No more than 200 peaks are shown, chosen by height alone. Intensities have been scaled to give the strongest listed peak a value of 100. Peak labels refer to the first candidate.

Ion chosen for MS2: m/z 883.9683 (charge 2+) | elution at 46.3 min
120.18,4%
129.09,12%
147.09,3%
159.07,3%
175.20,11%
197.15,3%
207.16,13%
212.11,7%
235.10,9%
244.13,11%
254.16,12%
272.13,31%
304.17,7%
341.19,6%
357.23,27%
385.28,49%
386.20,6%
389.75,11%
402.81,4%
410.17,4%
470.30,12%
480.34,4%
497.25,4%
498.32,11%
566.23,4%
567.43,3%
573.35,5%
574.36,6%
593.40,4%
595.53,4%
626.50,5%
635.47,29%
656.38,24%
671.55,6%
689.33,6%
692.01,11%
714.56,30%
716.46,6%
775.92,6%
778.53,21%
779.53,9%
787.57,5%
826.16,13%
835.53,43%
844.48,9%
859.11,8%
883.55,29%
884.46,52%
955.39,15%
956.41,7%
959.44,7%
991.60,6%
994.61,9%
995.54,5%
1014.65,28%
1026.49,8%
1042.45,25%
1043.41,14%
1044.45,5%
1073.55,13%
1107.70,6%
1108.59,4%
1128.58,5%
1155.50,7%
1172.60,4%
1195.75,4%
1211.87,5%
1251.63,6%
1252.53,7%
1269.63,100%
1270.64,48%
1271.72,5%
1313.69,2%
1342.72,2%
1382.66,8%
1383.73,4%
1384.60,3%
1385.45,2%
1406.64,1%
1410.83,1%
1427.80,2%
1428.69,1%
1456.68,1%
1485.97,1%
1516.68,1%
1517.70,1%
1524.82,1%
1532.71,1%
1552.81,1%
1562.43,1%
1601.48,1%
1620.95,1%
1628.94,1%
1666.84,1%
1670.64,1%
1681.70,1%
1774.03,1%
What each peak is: y(1) +K = 147.09, y(6) = 716.46, y(8) +NE = 959.44, y(9) +N = 1073.55, y(10) +V = 1172.60, y(11) +P = 1269.63, y(11)(2+) = 635.47, y(12) +L = 1382.66, y(12)(2+) = 692.01, b(3) +ITG = 272.13, b(4) +L = 385.28, b(5) +L = 498.32, b(6) +P = 595.53, y(1)-H2O = 129.09, y(10)-NH3 = 1155.50, y(11)-H2O = 1251.63, y(11)-NH3 = 1252.53, b(2)-H2O = 197.15, b(3)-H2O = 254.16, b(5)-H2O = 480.34, a(4) = 357.23, a(5) = 470.30, y(2) or a(3) = 244.13, b(4) isotope = 386.20, y(11) isotope = 1270.64, y(12) isotope = 1383.73
Ranked matches:
  ITGLLPVNNEDQQTPK, 99%
Modifications: none
Elemental formula: C76H127N21O27
Matched intensity: 44%
Backbone bonds with an ion: 8 of 15
Source protein: Centriolar coiled-coil protein of 110 kDa (Ccp110, Q7TSH4)
Taxon: Mus musculus
Order not fixed by the main ion series: I1-G3, N9-E10, D11-P15

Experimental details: Sample: Mus musculus. Recorded for this sample: strain: TX1072 female embryonic stem cell line or derived clone; material: embryonic stem cell nuclear extract; extract: anti-FLAG immunoprecipitation, on-bead digest. Peptides were generated by digestion with trypsin. How were the spectra acquired? On Orbitrap Fusion, using HCD. Fragment tolerance: 0.5 m/z.